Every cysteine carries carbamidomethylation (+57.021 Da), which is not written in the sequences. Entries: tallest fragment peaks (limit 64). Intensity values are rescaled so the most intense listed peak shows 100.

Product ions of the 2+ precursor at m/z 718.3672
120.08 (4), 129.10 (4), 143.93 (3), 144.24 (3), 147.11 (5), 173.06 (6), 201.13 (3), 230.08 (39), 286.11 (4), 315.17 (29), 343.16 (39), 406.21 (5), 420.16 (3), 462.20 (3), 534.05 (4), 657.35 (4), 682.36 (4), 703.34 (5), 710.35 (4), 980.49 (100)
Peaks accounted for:
  147.11 y1+
  406.21 y3+
  682.36 y5+
  980.49 y8+
  173.06 b1+
  230.08 b2+
  343.16 b3+
  129.10 y1-H2O+
  315.17 a3+
  462.20 internal PSNY
  703.34 internal PSNYIQ
Top candidate: [+43.0058]-EGLIPSNYIQMK
Estimated confidence: probable, 90%
Modified residues: carbamylation on the N-terminus | Calculated monoisotopic mass: 1434.7177 Da | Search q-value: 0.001

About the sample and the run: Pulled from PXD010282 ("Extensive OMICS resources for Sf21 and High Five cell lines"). Species in the dataset: Spodoptera frugiperda and Trichoplusia ni. Sample details: strain: High Five; material: cells; extract: tryptic peptides, high pH reversed-phase prefractionated; method: MaxQuant Andromeda peak list, HCD FTMS. Digestion enzyme: trypsin. Processing: isotope clusters collapsed and converted to charge 1; other peaks left as measured.